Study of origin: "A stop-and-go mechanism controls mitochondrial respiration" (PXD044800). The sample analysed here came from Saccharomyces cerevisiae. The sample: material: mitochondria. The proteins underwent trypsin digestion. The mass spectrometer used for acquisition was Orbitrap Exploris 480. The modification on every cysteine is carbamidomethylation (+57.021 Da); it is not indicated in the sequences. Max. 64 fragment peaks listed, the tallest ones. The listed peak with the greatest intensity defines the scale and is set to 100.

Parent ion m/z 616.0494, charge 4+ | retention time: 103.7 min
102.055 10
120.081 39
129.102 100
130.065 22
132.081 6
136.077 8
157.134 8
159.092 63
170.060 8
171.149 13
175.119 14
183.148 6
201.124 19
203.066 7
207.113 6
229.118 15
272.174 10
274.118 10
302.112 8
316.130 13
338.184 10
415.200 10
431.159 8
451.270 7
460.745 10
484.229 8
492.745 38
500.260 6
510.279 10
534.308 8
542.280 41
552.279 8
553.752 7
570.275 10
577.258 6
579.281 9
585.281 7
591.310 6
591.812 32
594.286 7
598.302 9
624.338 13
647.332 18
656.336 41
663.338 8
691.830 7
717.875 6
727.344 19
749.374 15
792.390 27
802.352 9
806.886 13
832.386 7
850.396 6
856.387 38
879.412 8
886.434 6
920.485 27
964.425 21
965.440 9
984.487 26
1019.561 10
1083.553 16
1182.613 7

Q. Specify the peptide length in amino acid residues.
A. 20 residues in total.

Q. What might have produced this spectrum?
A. IKDSFNGSDWEVVKEEM(+15.99)IYR
ID confidence: confident, 98%

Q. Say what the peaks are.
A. {"E immonium": 102.055, "F immonium": 120.081, "Y immonium": 136.077, "W immonium": 159.092, "y1": 175.119, "EV-CO internal": 201.124, "DS internal": 203.066, "EV internal": 229.118, "DW-CO internal": 274.118, "DW internal": 302.112, "WE internal": 316.130, "y2": 338.184, "WEV internal": 415.200, "DWE internal": 431.159, "y3": 451.270, "y7-CH4SO²⁺": 460.745, "y7-NH3²⁺": 484.229, "y7²⁺": 492.745, "y8-CH4SO²⁺": 510.279, "y8²⁺": 542.280, "b5": 591.310, "y9²⁺": 591.812, "y4": 598.302, "y10-CH4SO²⁺": 624.338, "y10-H2O²⁺": 647.332, "y10²⁺": 656.336, "y5": 727.344, "y11²⁺": 749.374, "y6-CH4SO": 792.390, "y12²⁺": 806.886, "b8-NH3": 832.386, "y13²⁺": 850.396, "y6": 856.387, "y7-CH4SO": 920.485, "b9": 964.425, "y7": 984.487, "y8": 1083.553, "y9": 1182.613}

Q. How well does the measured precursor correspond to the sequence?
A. The m/z calculates to 616.0481, so the error is +2.2 ppm.

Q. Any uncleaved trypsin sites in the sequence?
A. Total missed: 2 (after K2 and K14).

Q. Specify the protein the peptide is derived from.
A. Small ribosomal subunit protein mS42 (RSM26, P47141), residues 123 to 142.